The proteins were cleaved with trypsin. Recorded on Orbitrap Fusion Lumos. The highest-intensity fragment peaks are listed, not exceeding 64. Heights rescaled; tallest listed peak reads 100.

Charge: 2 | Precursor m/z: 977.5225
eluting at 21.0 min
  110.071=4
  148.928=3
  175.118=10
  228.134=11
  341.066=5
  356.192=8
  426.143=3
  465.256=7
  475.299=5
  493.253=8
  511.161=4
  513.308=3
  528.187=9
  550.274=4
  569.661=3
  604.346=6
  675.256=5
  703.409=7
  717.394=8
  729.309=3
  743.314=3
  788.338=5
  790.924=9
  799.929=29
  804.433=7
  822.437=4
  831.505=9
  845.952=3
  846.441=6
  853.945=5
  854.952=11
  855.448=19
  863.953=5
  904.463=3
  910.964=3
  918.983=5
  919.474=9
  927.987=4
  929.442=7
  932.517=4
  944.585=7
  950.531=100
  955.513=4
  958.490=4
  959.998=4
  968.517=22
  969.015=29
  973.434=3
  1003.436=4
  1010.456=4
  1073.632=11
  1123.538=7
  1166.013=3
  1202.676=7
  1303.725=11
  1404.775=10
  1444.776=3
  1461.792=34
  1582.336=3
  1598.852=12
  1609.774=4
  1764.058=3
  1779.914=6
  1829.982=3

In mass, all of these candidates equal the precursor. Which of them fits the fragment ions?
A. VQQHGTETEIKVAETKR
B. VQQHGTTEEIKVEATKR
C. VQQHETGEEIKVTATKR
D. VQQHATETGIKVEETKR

Answer: B
Ion types: b and y; matched: 20 for A, 22 for B, 11 for C and 10 for D.

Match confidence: almost certain
Fragment ions:
175.118  y1
475.299  y4
604.346  y5
703.409  y6
831.505  y7
944.585  y8
1073.632  y9
1202.676  y10
1303.725  y11
1404.775  y12
1461.792  y13
1598.852  y14
799.929  y14^2+
863.953  y15^2+
927.987  y16^2+
228.134  b2
356.192  b3
493.253  b4
550.274  b5
1010.456  b9
1123.538  b10
1779.914  b16
1444.776  y13-17
790.924  y14-18^2+
854.952  y15-18^2+
855.448  y15-17^2+
918.983  y16-18^2+
919.474  y16-17^2+
465.256  a4
968.517  p-18^2+
969.015  p-17^2+
110.071  Imm-H